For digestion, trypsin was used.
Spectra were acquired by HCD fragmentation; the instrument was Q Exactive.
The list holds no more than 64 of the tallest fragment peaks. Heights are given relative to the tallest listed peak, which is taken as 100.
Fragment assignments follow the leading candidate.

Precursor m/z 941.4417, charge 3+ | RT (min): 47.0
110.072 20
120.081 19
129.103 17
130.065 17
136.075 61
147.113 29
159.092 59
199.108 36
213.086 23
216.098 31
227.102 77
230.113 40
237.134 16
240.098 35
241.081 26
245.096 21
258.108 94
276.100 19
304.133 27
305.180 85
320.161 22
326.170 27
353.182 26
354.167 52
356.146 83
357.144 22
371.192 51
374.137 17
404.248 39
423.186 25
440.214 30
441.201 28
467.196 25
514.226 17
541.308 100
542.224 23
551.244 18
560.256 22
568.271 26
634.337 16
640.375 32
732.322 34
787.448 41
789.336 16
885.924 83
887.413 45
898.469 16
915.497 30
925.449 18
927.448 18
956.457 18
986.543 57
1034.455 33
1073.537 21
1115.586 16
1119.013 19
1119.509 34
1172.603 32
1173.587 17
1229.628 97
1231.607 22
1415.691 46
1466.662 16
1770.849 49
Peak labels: 541.308 is y5, 1229.628 is y12, 258.108 is b2, 305.180 is y3, 356.146 is internal PEE, 885.924 is y16++, 227.102 is internal PE, 136.075 is immonium Y, 159.092 is immonium W, 986.543 is y9, 354.167 is b3-NH3, 371.192 is b3, 1770.849 is y16, 1415.691 is y13, 887.413 is b8-H2O, 787.448 is y7, 230.113 is a2, 404.248 is y4, 199.108 is internal PE-CO, 240.098 is b2-H2O, 732.322 is b6-NH3, 1119.509 is y20++ isotope, 1034.455 is b9-H2O, 1172.603 is y11, 640.375 is y6, 216.098 is internal SQ, 440.214 is b4-H2O, 915.497 is y8, 147.113 is y1, 441.201 is b4-NH3, 304.133 is internal GVM(ox), 568.271 is b5-H2O, 241.081 is b2-NH3, 353.182 is b3-H2O, 467.196 is internal YGVM(ox), 542.224 is internal PEEW, 320.161 is internal YGV, 245.096 is internal M(ox)P, 110.072 is immonium H, 1119.013 is y20++, 120.081 is immonium F, 129.103 is y1-H2O, 374.137 is internal M(ox)PE, 1115.586 is y10, 789.336 is b7-NH3, 237.134 is internal VH, 898.469 is y8-NH3
Call: QELSQYGVM(ox)PEEWGGEAQFVHVSAK (99%)
Precursor mass error: +0.5 ppm | Share of listed intensity explained: 85% | Backbone bonds with an ion: 16 of 24 | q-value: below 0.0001 | Observed mass: 2821.303 Da | Residues whose order the peaks leave open: Q1-E2, S4-Q5, Y6-M9, P10-E12, S23-A24